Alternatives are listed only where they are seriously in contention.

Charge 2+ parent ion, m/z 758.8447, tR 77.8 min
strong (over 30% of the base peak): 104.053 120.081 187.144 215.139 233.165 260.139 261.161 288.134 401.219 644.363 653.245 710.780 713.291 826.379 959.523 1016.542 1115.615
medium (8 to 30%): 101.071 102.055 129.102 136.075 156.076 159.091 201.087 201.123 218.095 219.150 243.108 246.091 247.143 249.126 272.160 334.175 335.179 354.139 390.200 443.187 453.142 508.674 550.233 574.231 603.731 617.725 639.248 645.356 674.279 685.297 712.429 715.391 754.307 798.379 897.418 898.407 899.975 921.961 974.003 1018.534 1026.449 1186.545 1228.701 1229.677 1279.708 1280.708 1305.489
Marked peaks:
- a2, 233.17
- imm F, 120.08
- imm M, 104.05
- b5, 713.29
- b6, 826.38
- b2, 261.16
- b7, 897.42
- y2, 249.13
- imm Y, 136.08
- internal AEQN, 443.19
- b3, 390.20
- a6, 798.38
- b8, 1026.45
- y6-NH3, 674.28
- imm E, 102.06
- imm Q, 101.07
- internal EC[Carbamidomethyl]Y, 453.14
- b4, 550.23
- a5, 685.30
Candidate: FIEC[Carbamidomethyl]YIAEQNMV, 99%
PTMs: carbamidomethylation on C4; Molecular formula: C67H101N15O21S2; Calculated mass: 1515.6738 Da; Precursor mass error: +0.7 ppm; Organism: Homo sapiens; Precursor neutral mass: 1515.675 Da; Peptide ends: one end was not made by the enzyme; Residues the ladder does not order: F1-I2, Q9-N10, M11-V12

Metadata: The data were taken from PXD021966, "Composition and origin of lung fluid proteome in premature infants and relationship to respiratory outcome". The analysed material came from Homo sapiens. Sample details: material: tracheal aspirate; clinical group: intubated premature infant with lung injury. The digest was prepared with trypsin. Fragmentation by HCD; spectra measured on Q Exactive.